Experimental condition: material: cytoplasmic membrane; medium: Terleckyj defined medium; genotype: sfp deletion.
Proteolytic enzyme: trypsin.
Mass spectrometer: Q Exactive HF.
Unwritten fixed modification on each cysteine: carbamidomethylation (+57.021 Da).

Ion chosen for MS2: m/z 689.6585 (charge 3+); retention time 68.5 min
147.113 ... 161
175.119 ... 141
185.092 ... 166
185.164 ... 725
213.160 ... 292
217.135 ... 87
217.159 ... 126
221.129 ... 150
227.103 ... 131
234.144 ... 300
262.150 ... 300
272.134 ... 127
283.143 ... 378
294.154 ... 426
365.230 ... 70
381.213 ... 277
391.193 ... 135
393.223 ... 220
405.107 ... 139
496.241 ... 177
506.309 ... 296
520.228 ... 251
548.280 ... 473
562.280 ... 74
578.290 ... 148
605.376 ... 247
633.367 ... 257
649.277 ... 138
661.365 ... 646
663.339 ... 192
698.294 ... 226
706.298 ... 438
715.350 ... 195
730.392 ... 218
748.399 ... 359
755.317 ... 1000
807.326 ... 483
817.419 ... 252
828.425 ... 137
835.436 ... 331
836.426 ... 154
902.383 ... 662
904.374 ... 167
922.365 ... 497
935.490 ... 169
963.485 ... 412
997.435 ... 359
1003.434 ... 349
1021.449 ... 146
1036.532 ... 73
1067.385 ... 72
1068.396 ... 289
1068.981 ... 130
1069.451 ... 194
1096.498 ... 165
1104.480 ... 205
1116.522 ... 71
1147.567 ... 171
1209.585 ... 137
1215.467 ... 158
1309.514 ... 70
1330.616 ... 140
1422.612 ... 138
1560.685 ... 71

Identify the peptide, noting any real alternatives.
DRLYISSQTTFGSDDFSK (confident)

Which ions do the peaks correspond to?
147.113 [y1] | 234.144 [y2] | 381.213 [y3] | 496.241 [y4] | 698.294 [y6] | 755.317 [y7] | 902.383 [y8] | 1003.434 [y9] | 1104.480 [y10] | 272.134 [b2] | 548.280 [b4] | 661.365 [b5] | 748.399 [b6] | 835.436 [b7] | 963.485 [b8] | 730.392 [b6-H2O] | 817.419 [b7-H2O] | 1147.567 [b10-H2O] | 633.367 [a5] | 935.490 [a8]
Probably mixed in: LVVGHVLSCEDVPETHLHLCQVDTGEEESR, charge 5, m/z 689.73; its peaks: 175.119 [y1] | 213.160 [b2] | 262.150 [y2] | 391.193 [y3] | 506.309 [b5] | 605.376 [b6] | 649.277 [y5] | 706.298 [y6] | 922.365 [y8] | 1209.585 [b11] | 1422.612 [y12]